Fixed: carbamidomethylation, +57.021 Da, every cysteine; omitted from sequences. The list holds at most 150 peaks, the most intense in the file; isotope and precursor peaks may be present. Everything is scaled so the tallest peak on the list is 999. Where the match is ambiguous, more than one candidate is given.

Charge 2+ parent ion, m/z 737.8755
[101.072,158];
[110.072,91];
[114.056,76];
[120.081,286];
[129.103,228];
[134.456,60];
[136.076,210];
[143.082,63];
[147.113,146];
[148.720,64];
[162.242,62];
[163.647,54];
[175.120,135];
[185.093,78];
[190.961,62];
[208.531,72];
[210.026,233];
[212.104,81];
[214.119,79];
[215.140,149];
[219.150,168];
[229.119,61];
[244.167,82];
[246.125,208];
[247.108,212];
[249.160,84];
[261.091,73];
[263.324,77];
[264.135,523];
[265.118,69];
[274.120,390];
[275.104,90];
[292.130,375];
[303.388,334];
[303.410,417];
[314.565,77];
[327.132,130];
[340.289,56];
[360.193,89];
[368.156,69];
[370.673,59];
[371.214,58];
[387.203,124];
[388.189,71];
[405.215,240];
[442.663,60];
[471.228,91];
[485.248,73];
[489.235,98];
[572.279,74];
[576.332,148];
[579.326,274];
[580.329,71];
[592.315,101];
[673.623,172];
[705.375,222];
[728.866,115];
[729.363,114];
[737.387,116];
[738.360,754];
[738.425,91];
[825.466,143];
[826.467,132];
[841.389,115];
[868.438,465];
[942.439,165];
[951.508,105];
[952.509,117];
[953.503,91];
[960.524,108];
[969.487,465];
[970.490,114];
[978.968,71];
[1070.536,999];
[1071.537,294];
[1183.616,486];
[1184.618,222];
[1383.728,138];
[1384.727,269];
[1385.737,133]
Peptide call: QYITTYECLRK (0.99)
PTMs: only the fixed ones | Chemical formula: C65H103N17O20S | Precursor mass error: +5.3 ppm | Share of listed intensity explained: 50% | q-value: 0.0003 | From protein: Small ribosomal subunit protein uS9m (mRpS9, Q8SXF0) | Taxon: Drosophila melanogaster | Neutral mass: 1473.736 Da
What each peak is: 1070.536 = y8, 264.135 = a2, 1183.616 = y9, 969.487 = y7, 868.438 = y6, 274.120 = b2-H2O, 292.130 = b2, 1071.537 = y8 isotope, 405.215 = b3, 129.103 = y1-H2O, 705.375 = y5, 1184.618 = y9 isotope, 247.108 = TY-H2O internal, 136.076 = Imm-Y, 101.072 = a1, 215.140 = IT internal, 576.332 = y4, 147.113 = y1, 387.203 = b3-H2O, 728.866 = parent-H2O++, 729.363 = parent-H2O++ isotope, 970.490 = y7 isotope, 592.315 = y9++, 489.235 = b4-NH3, 275.104 = b2-NH3, 485.248 = y7++, 388.189 = b3-NH3, 265.118 = TY internal

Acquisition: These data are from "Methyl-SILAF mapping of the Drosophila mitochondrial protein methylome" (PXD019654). Organism(s): Drosophila melanogaster. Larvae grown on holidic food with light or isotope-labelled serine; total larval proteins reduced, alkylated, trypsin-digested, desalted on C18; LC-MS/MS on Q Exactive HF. For digestion, trypsin was used. Fragmentation method: HCD.